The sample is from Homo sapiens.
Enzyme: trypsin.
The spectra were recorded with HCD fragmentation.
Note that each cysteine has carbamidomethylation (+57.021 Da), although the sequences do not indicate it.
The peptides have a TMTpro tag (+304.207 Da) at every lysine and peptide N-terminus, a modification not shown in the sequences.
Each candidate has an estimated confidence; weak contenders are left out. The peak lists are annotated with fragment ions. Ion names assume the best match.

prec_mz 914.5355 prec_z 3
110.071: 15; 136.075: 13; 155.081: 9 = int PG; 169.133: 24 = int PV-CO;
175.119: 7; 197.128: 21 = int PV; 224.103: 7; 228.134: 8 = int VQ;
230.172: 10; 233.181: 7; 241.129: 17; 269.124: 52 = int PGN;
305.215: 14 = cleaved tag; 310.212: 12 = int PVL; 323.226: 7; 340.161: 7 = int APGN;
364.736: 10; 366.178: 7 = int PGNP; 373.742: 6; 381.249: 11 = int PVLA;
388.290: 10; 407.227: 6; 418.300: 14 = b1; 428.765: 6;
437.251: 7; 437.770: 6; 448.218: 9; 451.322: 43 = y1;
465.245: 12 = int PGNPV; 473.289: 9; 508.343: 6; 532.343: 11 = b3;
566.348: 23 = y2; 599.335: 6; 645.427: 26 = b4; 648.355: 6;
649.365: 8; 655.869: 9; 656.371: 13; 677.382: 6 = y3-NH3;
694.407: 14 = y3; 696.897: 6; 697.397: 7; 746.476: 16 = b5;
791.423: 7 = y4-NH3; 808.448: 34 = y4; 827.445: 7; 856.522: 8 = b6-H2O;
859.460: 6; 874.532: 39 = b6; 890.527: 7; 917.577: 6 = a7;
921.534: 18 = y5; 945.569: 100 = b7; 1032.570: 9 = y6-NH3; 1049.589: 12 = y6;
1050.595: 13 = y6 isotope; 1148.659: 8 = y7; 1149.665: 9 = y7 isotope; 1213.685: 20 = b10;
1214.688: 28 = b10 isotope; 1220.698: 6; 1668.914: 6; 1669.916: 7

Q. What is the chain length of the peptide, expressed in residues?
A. Peptide length = 21 residues.

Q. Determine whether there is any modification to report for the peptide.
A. Negative.

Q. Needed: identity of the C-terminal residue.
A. Lysine, symbol K.

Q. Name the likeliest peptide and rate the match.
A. LGGLTQAPGNPVLAVQINQDK, probability 99%

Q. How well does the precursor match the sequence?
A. Compared with the calculated m/z (914.5317), the error amounts to +4.2 ppm.

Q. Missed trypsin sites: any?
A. It has none.

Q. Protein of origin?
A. Splicing factor U2AF 65 kDa subunit (U2AF2, P26368), residues 175 to 195.